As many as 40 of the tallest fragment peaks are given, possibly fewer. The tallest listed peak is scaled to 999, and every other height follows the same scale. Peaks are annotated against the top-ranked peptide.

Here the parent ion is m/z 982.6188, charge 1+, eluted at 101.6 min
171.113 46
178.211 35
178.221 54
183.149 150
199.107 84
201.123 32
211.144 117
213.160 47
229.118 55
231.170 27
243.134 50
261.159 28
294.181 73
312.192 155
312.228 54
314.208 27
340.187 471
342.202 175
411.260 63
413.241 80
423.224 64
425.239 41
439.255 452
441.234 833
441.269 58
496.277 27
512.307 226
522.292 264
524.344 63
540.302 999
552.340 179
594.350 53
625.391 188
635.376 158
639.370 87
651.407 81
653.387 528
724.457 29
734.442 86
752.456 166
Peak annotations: 171.11 [a2]; 183.15 [internal PI-CO]; 199.11 [b2]; 201.12 [internal EV-CO]; 211.14 [internal PI]; 213.16 [y2-H2O]; 229.12 [internal EV]; 231.17 [y2]; 243.13 [internal IE]; 312.19 [b3]; 312.23 [y3-H2O]; 340.19 [internal PIE]; 342.20 [internal IEV]; 413.24 [a4]; 423.22 [b4-H2O]; 439.26 [internal PIEV]; 441.23 [b4]; 441.27 [internal EVIV]; 512.31 [a5]; 522.29 [b5-H2O]; 540.30 [b5]; 552.34 [internal PIEVI]; 625.39 [a6]; 635.38 [b6-H2O]; 651.41 [internal PIEVIV]; 653.39 [b6]; 724.46 [a7]; 734.44 [b7-H2O]; 752.46 [b7]
Candidate: TPIEVIVVL (confidence 99%)
Modified residues: none | Elemental formula: C47H83N9O13 | Matched intensity: 91% | Bond coverage: 6 of 8 | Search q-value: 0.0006 | Protein: [Pyruvate dehydrogenase (acetyl-transferring)] kinase isozyme 4, mitochondrial (PDK4, Q16654)

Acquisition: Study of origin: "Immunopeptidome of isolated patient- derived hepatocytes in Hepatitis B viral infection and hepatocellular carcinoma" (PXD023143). The biological source of the sample is Homo sapiens. Sample details: extract: HLA-I bound peptides (immunoprecipitation). Enzyme field: none; sample not digested. The instrument was Orbitrap Fusion Lumos, and the fragmentation method was HCD.